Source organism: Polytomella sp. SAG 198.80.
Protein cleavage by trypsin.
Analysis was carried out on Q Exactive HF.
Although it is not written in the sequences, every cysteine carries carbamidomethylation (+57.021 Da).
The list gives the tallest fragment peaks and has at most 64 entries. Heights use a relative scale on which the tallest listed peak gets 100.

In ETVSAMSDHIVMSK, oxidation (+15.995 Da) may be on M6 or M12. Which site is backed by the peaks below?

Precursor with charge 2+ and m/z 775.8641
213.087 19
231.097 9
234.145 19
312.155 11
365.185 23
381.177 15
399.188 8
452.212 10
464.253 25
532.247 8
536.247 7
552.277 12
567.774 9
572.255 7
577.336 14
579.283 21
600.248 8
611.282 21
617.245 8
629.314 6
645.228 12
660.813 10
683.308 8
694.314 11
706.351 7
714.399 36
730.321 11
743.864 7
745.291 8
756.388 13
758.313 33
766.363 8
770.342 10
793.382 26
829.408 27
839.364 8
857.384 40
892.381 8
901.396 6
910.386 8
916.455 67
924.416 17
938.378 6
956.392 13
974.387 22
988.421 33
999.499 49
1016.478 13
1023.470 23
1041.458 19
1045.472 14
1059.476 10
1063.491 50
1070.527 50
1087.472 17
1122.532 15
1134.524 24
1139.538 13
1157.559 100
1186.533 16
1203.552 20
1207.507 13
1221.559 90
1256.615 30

Site = M6; peptide = ETVSAM(+15.99)SDHIVMSK. Ion evidence (y4 at 464.253, y6 at 714.399 and y8 at 916.455) fits M6, not M12.

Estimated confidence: very strong
Peak assignments:
213.09	b2-H2O
231.10	b2
234.15	y2
312.16	b3-H2O
365.19	y3
399.19	b4-H2O
464.25	y4
532.25	y9++
567.77	y10++
577.34	y5
579.28	y11-CH4SO++
611.28	y11++
660.81	y12++
714.40	y6
743.86	precursor-CH4SO++
910.39	b9-CH4SO
916.46	y8
974.39	b9
1023.47	b10-CH4SO
1045.47	y9-H2O
1059.48	a10
1063.49	y9
1070.53	y10-CH4SO
1087.47	b10
1134.52	y10
1157.56	y11-CH4SO
1186.53	b11
1203.55	y11-H2O
1221.56	y11